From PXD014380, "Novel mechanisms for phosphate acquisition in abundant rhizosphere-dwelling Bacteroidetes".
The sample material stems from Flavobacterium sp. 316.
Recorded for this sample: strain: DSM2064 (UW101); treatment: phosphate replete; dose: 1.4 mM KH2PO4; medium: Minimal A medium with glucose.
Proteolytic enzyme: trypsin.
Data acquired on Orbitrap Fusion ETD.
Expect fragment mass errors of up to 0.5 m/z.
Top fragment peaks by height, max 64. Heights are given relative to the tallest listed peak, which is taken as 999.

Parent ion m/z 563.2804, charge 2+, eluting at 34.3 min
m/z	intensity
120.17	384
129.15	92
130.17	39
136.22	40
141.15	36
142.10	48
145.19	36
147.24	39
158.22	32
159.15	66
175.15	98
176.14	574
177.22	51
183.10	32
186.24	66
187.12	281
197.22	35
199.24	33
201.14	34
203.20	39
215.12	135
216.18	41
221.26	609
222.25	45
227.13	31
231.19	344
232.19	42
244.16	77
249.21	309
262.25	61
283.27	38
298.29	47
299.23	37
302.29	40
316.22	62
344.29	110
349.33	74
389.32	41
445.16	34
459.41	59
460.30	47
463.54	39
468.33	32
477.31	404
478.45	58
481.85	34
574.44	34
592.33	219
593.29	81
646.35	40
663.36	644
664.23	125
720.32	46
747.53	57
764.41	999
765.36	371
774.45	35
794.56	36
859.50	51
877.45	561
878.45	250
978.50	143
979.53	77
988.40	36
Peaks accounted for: {"y1 +R": 175.15, "y2 +S": 262.25, "y3 +S": 349.33, "y4 +Q": 477.31, "y5 +D": 592.33, "y6 +A": 663.36, "y7 +T": 764.41, "y8 +I": 877.45, "y9 +T": 978.50, "b2 +FT": 249.21, "y1-17": 158.22, "y2-18": 244.16, "y6-17": 646.35, "y8-18": 859.50, "b2-18": 231.19, "b3-18": 344.29, "a2": 221.26, "y4 isotope": 478.45, "y5 isotope": 593.29, "y6 isotope": 664.23, "y7 isotope": 765.36, "y8 isotope": 878.45, "y9 isotope": 979.53}
Suggested sequence: FTITADQSSR (confidence 99%)
Modified residues: none; Theoretical neutral mass: 1124.5462 Da; Mass error: +0.0 ppm; Stretches of unproven order: none